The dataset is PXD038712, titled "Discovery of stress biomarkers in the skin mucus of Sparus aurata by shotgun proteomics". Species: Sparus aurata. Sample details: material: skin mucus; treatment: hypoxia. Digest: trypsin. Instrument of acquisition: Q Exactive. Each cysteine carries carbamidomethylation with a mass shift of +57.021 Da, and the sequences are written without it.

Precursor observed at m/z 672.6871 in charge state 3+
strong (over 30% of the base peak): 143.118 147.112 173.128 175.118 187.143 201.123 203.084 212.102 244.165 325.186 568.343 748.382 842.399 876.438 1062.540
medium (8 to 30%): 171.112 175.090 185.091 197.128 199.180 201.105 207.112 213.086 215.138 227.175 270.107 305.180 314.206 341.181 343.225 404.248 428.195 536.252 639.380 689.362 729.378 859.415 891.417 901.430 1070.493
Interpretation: TVLMNPNIASVQTNEVGTK [almost certain]
Theoretical neutral mass: 2015.0357 Da
Precursor mass error: +1.8 ppm
Explained intensity: 37%
Bonds covered: 9 of 18
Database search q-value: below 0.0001
Source protein: Carbamoyl-phosphate synthase [ammonia], mitochondrial (CPS1, A0A671W8B0)
Protein positions: 460-478
Neutral mass: 2015.039 Da
Labelled peaks: 147.112 = y1 +K, 305.180 = y3 +GT, 404.248 = y4 +V, 748.382 = y7 +TNE, 876.438 = y8 +Q, 1062.540 = y10 +SV, 729.378 = y14(2+), 201.123 = b2 +TV, 314.206 = b3 +L, 859.415 = y8-NH3, 173.128 = a2, 325.186 = PNI internal